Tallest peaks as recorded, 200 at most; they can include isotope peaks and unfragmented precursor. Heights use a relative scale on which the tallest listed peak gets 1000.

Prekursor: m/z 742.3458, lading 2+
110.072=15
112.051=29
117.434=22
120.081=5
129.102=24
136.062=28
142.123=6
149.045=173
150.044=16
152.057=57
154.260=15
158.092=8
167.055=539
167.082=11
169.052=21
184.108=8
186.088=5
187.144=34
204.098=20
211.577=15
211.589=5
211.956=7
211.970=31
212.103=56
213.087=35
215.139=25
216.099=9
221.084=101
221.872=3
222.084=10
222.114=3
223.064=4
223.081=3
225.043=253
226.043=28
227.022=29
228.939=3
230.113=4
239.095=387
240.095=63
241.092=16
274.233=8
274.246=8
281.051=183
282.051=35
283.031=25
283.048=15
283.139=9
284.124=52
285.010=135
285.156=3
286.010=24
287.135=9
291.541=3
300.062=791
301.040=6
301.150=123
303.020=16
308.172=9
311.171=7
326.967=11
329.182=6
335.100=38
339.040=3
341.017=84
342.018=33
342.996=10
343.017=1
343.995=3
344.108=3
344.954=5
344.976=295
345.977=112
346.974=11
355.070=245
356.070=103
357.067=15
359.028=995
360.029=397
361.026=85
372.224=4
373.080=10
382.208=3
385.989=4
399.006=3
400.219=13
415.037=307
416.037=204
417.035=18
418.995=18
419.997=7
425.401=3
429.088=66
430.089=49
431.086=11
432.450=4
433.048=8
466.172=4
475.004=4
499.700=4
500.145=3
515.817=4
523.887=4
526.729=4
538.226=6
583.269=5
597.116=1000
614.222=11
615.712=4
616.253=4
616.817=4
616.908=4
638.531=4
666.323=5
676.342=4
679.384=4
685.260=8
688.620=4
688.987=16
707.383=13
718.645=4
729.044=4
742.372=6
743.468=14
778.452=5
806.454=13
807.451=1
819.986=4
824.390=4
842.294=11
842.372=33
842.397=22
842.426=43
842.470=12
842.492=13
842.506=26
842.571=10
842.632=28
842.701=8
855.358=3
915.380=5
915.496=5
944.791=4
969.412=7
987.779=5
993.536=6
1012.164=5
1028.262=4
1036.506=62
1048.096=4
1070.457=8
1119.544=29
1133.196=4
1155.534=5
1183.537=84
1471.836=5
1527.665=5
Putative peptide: LTNAVAHVDDM[Oxidation]PNA
ID confidence: 0.90
PTMs: oxidation on M11
Matched intensity: 6%
Bonds covered: 8 of 13
Organism: Homo sapiens
Measured neutral mass: 1482.677 Da
Residues whose order the peaks leave open: L1-T2, V5-H7, N13-A14
Peak annotations:
y3 301.150
b11 1183.537
b10 1036.506
y3-NH3 284.124
a2 187.144
b11-CH4SO 1119.544
b2 215.139
y2 204.098
Imm-H 110.072
b7 707.383
b4 400.219
b8 806.454
y3-H2O 283.139
b3-H2O 311.171
b3 329.182
y2-H2O 186.088
b11-H2O 2+ 583.269
a8 778.452
a7 679.384
a4 372.224
b4-H2O 382.208
b8 isotope 807.451

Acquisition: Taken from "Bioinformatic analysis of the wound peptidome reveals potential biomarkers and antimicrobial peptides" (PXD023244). Source organism: Homo sapiens. Experimental condition: material: wound fluid; method: Q Exactive HF-X, label free, data-dependent acquisition. A protease was not used on the sample before the peptides were measured.